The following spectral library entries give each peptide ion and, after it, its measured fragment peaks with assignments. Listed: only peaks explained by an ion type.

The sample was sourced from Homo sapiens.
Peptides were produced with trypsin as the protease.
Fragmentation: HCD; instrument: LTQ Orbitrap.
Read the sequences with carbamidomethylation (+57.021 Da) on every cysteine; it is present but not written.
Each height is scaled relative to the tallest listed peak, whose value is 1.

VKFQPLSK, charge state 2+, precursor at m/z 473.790
BEGIN PEAKS
* 120.08   0.48 (immonium F)
* 129.10   1.00 (y1-H2O+)
* 147.11   0.06 (y1+)
* 211.15   0.05 (b2-NH3+)
* 228.17   0.09 (b2+)
* 234.15   0.13 (y2+)
* 298.18   0.05 (internal PLS)
* 375.24   0.08 (b3+)
* 415.74   0.06 (y7-NH3++)
* 424.26   0.23 (y7++)
* 444.28   0.62 (y4+)
* 555.32   0.08 (y5-NH3+)
* 572.34   0.06 (y5+)
* 719.41   0.67 (y6+)
* 847.51   0.09 (y7+)
END PEAKS
Confidence: 99%

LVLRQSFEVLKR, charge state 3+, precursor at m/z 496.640
BEGIN PEAKS
* 120.08   1.00 (immonium F)
* 175.12   0.52 (y1+)
* 277.12   0.28 (internal FE)
* 303.21   0.32 (y2+)
* 416.30   0.51 (y3+)
* 515.37   0.51 (y4+)
* 638.39   0.76 (y10++)
* 644.41   0.30 (y5+)
* 687.92   0.34 (y11++)
END PEAKS
Confidence: 99%

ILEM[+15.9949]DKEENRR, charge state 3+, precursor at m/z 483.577
BEGIN PEAKS
* 175.12   0.10 (y1+)
* 199.18   0.43 (a2+)
* 215.14   0.04 (internal LE-CO)
* 223.14   0.06 (y3++)
* 227.18   0.12 (b2+)
* 243.14   0.03 (internal LE)
* 287.66   0.03 (y4++)
* 352.18   0.02 (y5++)
* 407.72   0.03 (y6-NH3++)
* 416.23   0.41 (y6++)
* 445.89   0.18 (y10+++)
* 473.74   0.12 (y7++)
* 515.26   0.23 (y8-CH4SO++)
* 547.26   0.15 (y8++)
* 574.31   0.03 (y4+)
* 579.78   1.00 (y9-CH4SO++)
* 602.78   0.12 (y9-H2O++)
* 611.78   0.60 (y9++)
* 636.32   0.70 (y10-CH4SO++)
* 659.32   0.03 (y10-H2O++)
* 659.81   0.07 (y10-NH3++)
* 668.32   0.54 (y10++)
END PEAKS
Confidence: 99%